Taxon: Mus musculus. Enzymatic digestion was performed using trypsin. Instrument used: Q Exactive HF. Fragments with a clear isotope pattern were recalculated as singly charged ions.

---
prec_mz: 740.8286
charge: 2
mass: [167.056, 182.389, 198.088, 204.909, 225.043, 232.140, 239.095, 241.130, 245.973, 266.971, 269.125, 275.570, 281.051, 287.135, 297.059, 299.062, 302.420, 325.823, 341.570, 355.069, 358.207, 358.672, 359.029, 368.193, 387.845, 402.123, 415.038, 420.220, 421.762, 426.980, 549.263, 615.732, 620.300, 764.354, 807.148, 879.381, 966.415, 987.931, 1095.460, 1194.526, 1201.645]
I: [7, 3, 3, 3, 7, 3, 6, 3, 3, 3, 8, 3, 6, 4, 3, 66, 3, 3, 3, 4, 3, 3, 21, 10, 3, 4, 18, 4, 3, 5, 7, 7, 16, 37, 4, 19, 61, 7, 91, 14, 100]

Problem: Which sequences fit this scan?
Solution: AGGTVESDGSAESTGR (confidence 99%)

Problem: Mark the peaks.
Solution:
232.140: y2
420.220: y4
549.263: y5
620.300: y6
764.354: y8
879.381: y9
966.415: y10
1095.460: y11
1194.526: y12
287.135: b4
269.125: b4-H2O
368.193: b5-H2O

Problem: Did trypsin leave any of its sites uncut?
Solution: There are none.

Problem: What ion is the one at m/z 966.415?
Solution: m/z 966.415 is due to y10, that is, the last 10 residues (SDGSAESTGR), charge 1+.

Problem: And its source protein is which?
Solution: Trinucleotide repeat-containing gene 6A protein (Tnrc6a, Q3UHK8), residues 651 to 666.

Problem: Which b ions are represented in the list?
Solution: b4.